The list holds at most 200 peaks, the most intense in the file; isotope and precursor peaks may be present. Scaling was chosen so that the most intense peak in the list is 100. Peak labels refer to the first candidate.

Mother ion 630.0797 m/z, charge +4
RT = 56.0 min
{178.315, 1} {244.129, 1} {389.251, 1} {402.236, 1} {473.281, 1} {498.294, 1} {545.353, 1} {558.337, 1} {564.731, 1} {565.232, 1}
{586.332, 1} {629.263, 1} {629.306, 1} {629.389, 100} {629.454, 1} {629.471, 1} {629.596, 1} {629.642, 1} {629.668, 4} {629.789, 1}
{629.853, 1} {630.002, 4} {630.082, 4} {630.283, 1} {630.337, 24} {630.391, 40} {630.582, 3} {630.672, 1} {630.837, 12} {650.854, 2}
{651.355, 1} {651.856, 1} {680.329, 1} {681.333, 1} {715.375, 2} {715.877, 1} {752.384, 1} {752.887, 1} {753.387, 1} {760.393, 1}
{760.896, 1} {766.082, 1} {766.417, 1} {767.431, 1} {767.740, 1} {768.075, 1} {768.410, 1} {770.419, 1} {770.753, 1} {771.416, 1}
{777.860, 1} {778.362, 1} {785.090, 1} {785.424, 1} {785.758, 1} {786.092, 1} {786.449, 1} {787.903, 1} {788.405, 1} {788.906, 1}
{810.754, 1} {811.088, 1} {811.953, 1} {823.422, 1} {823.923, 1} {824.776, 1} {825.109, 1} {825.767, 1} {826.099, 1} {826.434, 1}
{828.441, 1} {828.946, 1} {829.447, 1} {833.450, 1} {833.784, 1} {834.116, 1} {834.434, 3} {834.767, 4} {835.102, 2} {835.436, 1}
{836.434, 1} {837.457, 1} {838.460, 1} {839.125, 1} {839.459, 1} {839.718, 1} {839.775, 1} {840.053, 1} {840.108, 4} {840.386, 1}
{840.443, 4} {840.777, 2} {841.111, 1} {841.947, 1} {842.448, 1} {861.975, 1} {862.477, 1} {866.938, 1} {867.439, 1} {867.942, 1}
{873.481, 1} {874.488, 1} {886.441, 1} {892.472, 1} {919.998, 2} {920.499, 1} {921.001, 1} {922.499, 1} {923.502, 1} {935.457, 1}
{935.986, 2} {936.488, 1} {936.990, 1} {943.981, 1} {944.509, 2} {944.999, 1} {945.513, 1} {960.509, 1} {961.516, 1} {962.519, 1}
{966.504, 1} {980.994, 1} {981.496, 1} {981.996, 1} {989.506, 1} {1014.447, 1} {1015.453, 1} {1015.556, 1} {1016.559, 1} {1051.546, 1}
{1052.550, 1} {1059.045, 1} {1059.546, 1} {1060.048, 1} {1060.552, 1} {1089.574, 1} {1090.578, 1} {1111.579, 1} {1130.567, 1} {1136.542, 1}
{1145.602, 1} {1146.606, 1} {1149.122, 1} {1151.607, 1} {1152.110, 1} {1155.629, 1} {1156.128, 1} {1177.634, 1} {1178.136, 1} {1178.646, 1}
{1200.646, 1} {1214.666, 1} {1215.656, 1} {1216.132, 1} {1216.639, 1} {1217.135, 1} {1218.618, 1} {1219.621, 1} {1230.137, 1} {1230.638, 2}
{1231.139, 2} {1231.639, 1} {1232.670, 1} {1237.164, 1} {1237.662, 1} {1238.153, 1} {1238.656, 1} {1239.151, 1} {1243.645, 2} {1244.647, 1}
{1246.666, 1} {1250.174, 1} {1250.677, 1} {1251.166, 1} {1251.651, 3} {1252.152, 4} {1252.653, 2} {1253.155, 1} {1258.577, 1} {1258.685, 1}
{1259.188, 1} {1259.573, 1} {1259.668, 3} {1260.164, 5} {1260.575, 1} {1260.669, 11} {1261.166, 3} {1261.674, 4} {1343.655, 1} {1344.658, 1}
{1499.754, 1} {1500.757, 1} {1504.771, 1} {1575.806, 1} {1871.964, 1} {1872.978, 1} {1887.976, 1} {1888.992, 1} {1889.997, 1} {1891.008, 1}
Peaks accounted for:
760.393: y13^2
680.329: z6
1089.574: z10
1218.618: z11
752.384: z13^2
787.903: z14^2
866.938: z16^2
980.994: z18^2
1059.045: z19^2
767.740: z21^3
810.754: z22^3
402.236: c4
558.337: c5
786.449: c7
873.481: c8
1015.556: c10
586.332: c11^2
650.854: c12^2
715.375: c13^2
841.947: c16^2
919.998: c17^2
766.082: c21^3
785.090: c22^3
989.506: y9-NH3
681.333: z6+H
1090.578: z10+H
1219.621: z11+H
1504.771: z13+H
1575.806: z14+H
244.129: a3
630.082: precursor^4
839.775: precursor^3
651.355: c12^2 isotope
651.856: c12^2 2nd isotope
715.877: c13^2 isotope
752.887: z13^2 isotope
753.387: z13^2 2nd isotope
760.896: y13^2 isotope
766.417: c21^3 isotope
768.075: z21^3 isotope
768.410: z21^3 2nd isotope
785.424: c22^3 isotope
785.758: c22^3 2nd isotope
786.092: c22^3 3rd isotope
788.405: z14^2 isotope
788.906: z14^2 2nd isotope
811.088: z22^3 isotope
842.448: c16^2 isotope
867.439: z16^2 isotope
867.942: z16^2 2nd isotope
874.488: c8 isotope
920.499: c17^2 isotope
921.001: c17^2 2nd isotope
981.496: z18^2 isotope
981.996: z18^2 2nd isotope
1016.559: c10 isotope
1059.546: z19^2 isotope
1060.048: z19^2 2nd isotope
1060.552: z19^2 3rd isotope
Matches:
1. AEALREVSAAREEVPGRRGFPGY 99%
Modified residues: none
Precursor error: +0.5 ppm
Explained intensity: 13%
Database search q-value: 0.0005
Neutral mass: 2516.290 Da

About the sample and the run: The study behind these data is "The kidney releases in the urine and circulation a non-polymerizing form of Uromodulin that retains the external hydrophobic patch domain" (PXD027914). Sampled organism(s): Homo sapiens. Cleaved with chymotrypsin. Fragmentation: EThcD.